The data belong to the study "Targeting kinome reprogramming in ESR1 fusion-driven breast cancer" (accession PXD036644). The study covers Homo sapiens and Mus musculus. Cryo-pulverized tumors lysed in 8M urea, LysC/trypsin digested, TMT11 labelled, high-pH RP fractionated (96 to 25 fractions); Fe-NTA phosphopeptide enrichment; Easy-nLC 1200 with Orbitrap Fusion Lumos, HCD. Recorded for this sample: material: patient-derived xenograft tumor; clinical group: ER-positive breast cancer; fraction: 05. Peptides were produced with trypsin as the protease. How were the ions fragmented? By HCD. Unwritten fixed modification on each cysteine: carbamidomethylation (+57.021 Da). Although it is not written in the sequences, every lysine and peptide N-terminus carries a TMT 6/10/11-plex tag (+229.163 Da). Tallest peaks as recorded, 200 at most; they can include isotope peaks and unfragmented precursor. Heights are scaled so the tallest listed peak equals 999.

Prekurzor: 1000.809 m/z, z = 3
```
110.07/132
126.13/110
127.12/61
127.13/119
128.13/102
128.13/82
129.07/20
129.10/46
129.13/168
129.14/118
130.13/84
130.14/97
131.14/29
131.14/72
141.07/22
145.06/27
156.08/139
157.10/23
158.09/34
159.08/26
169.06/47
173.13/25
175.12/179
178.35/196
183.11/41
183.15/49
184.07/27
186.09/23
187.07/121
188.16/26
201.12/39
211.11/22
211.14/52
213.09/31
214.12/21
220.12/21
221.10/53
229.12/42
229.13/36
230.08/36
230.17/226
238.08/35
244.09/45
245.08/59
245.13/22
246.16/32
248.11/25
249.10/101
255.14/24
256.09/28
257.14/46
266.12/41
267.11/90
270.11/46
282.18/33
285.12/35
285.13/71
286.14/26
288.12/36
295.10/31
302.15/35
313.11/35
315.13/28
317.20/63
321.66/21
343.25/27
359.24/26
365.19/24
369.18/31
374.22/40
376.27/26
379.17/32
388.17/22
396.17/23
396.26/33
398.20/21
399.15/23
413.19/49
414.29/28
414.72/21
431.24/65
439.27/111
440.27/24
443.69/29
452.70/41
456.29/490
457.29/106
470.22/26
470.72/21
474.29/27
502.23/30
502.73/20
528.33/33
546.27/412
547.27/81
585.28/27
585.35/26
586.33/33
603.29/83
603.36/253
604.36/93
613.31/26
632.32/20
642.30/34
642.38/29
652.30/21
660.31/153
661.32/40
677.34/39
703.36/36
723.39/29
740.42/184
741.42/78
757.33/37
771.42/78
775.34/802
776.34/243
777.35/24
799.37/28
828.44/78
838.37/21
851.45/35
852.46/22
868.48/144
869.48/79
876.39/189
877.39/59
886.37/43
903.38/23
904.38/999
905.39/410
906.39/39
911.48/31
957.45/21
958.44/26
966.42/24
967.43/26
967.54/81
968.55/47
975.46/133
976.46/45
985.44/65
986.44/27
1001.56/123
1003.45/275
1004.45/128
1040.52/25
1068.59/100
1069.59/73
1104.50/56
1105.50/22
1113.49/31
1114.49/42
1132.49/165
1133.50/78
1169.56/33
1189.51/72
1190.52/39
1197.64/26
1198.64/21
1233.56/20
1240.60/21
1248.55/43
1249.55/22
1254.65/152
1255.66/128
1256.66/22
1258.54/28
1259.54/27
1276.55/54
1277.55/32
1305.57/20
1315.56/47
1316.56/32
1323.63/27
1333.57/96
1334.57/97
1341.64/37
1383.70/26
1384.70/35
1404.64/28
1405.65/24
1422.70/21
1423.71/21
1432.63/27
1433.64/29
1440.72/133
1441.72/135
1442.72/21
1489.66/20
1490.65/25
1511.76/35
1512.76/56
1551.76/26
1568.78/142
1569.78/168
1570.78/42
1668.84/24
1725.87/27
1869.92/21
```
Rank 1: SGGDGGDEVEGSGVGAGEGETVQHFPLAR
Probability: 99%
Modifications: only the fixed ones
Formula: C122[13C]4H195N36[15N]O48
Share of listed intensity explained: 83%
From protein: Zinc finger and BTB domain-containing protein 10 (ZBTB10, Q96DT7)
Residues: 210-238
Precursor neutral mass: 2999.405 Da
Peaks accounted for:
m/z 175.12: y1 +R
m/z 246.16: y2 +A
m/z 359.24: y3 +L
m/z 456.29: y4 +P
m/z 603.36: y5 +F
m/z 740.42: y6 +H
m/z 868.48: y7 +Q
m/z 967.54: y8 +V
m/z 1068.59: y9 +T
m/z 1197.64: y10 +E
m/z 1254.65: y11 +G
m/z 1383.70: y12 +E
m/z 1440.72: y13 +G
m/z 1511.76: y14 +A
m/z 1568.78: y15 +G
m/z 317.20: b1 +S
m/z 374.22: b2 +G
m/z 431.24: b3 +G
m/z 546.27: b4 +D
m/z 603.29: b5 +G
m/z 660.31: b6 +G
m/z 775.34: b7 +D
m/z 904.38: b8 +E
m/z 1003.45: b9 +V
m/z 1132.49: b10 +E
m/z 1189.51: b11 +G
m/z 1276.55: b12 +S
m/z 1333.57: b13 +G
m/z 1432.63: b14 +V
m/z 1489.66: b15 +G
m/z 158.09: y1-NH3
m/z 229.13: y2-NH3
m/z 439.27: y4-NH3
m/z 586.33: y5-NH3
m/z 723.39: y6-NH3
m/z 851.45: y7-NH3
m/z 1422.70: y13-H2O
m/z 1551.76: y15-NH3
m/z 585.28: b5-H2O
m/z 642.30: b6-H2O
m/z 757.33: b7-H2O
m/z 886.37: b8-H2O
m/z 985.44: b9-H2O
m/z 1114.49: b10-H2O
m/z 1258.54: b12-H2O
m/z 1315.56: b13-H2O
m/z 1404.64: b28-H2O^2
m/z 632.32: a6
m/z 876.39: a8
m/z 975.46: a9
m/z 1104.50: a10
m/z 1248.55: a12
m/z 1305.57: a13
m/z 129.07: int(GA)
m/z 129.10: int(GV-CO)
m/z 145.06: int(GS)
m/z 157.10: int(GV)
m/z 159.08: int(EG-CO)
m/z 169.06: int(EG-H2O)
m/z 173.13: int(TV-CO)
m/z 183.11: int(TV-H2O)
m/z 183.15: int(PL-CO)
m/z 186.09: int(GAG)
m/z 187.07: int(EG)
m/z 201.12: int(TV)
m/z 211.11: int(EV-H2O)
m/z 211.14: int(PL)
m/z 214.12: int(GVG)
m/z 229.12: int(EV)
m/z 230.08: int(GGD)
m/z 244.09: int(GEG)
m/z 245.08: int(DE)
m/z 245.13: int(FP)
m/z 257.14: int(HF-CO)
m/z 266.12: int(QH)
m/z 270.11: int(GET-H2O)
m/z 282.18: int(PLA)
m/z 285.13: int(HF)
m/z 286.14: int(VEG)
m/z 288.12: int(GET)
m/z 315.13: int(GAGE)
m/z 365.19: int(VQH)
m/z 413.19: int(QHF)
m/z 110.07: immonium H
m/z 230.17: intact tag
m/z 126.13: reporter
m/z 127.12: reporter
m/z 127.13: reporter
m/z 128.13: reporter
m/z 128.13: reporter
m/z 129.13: reporter
m/z 129.14: reporter
m/z 130.13: reporter
m/z 130.14: reporter
m/z 131.14: reporter
m/z 131.14: reporter
m/z 440.27: y4-NH3 M+1
m/z 457.29: y4 M+1
m/z 547.27: b4 M+1
m/z 604.36: y5 M+1
m/z 661.32: b6 M+1
m/z 741.42: y6 M+1
m/z 776.34: b7 M+1
m/z 777.35: b7 M+2
m/z 852.46: y7-NH3 M+1
m/z 869.48: y7 M+1
m/z 877.39: a8 M+1
m/z 905.39: b8 M+1
m/z 906.39: b8 M+2
m/z 968.55: y8 M+1
m/z 976.46: a9 M+1
m/z 986.44: b9-H2O M+1
m/z 1004.45: b9 M+1
m/z 1069.59: y9 M+1
m/z 1105.50: a10 M+1
m/z 1133.50: b10 M+1
m/z 1190.52: b11 M+1
m/z 1198.64: y10 M+1
m/z 1249.55: a12 M+1
m/z 1255.66: y11 M+1
m/z 1256.66: y11 M+2
m/z 1259.54: b12-H2O M+1
m/z 1277.55: b12 M+1
m/z 1316.56: b13-H2O M+1
m/z 1334.57: b13 M+1
m/z 1384.70: y12 M+1
m/z 1423.71: y13-H2O M+1
m/z 1433.64: b14 M+1
m/z 1441.72: y13 M+1
m/z 1442.72: y13 M+2
m/z 1490.65: b15 M+1
m/z 1512.76: y14 M+1
m/z 1569.78: y15 M+1
m/z 1570.78: y15 M+2